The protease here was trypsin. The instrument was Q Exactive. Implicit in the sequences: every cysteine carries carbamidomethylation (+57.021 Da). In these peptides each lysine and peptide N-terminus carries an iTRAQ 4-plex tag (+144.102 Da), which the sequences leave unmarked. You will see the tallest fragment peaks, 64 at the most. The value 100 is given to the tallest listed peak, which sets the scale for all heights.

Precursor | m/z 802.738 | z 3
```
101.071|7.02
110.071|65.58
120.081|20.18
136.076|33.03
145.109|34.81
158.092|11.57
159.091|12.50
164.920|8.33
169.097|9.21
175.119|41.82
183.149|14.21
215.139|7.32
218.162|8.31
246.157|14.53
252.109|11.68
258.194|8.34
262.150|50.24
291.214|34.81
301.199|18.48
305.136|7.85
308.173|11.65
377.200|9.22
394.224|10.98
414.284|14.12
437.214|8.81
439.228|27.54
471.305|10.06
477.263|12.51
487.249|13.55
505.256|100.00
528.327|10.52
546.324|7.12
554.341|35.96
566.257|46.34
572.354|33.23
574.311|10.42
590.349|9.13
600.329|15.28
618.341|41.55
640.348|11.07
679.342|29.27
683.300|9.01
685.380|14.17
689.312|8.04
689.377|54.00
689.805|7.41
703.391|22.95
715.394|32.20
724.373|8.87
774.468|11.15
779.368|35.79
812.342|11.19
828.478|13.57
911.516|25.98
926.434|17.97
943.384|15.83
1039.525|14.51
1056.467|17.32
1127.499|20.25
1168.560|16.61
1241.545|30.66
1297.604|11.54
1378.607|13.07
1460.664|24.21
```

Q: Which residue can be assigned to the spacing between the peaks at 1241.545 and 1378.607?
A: Observed 137.062, residue mass 137.059, matched to histidine (H).

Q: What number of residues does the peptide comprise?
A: Peptide length = 19 residues.

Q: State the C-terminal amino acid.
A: Arginine (R).

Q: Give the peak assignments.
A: {"y1 +R": 175.119, "y3 +TY": 439.228, "y5 +ED": 683.300, "y6 +E": 812.342, "y7 +M": 943.384, "y8 +L": 1056.467, "y9 +A": 1127.499, "y10 +N": 1241.545, "y11 +H": 1378.607, "y11^2": 689.805, "b1 +T": 246.157, "b2 +M": 377.200, "b3 +Q": 505.256, "b5 +PL": 715.394, "b6 +L": 828.478, "b10^2": 640.348, "y1-NH3": 158.092, "b3-H2O": 487.249, "b7-H2O": 911.516, "a1": 218.162, "a3": 477.263, "internal-LT": 215.139, "internal-HN": 252.109, "imm(Q)": 101.071, "imm(H)": 110.071, "imm(Y)": 136.076, "tag ion": 145.109}

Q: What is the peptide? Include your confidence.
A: TMQPLLTVHNALMEEDTYR
Probability: 0.95
Close rivals: none close

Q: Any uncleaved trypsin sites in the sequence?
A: None present.

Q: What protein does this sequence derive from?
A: CMP-N-acetylneuraminate-beta-galactosamide-alpha-2,3-sialyltransferase 1 (St3gal1, P54751), residues 78 to 96 (shared; other genes: 1).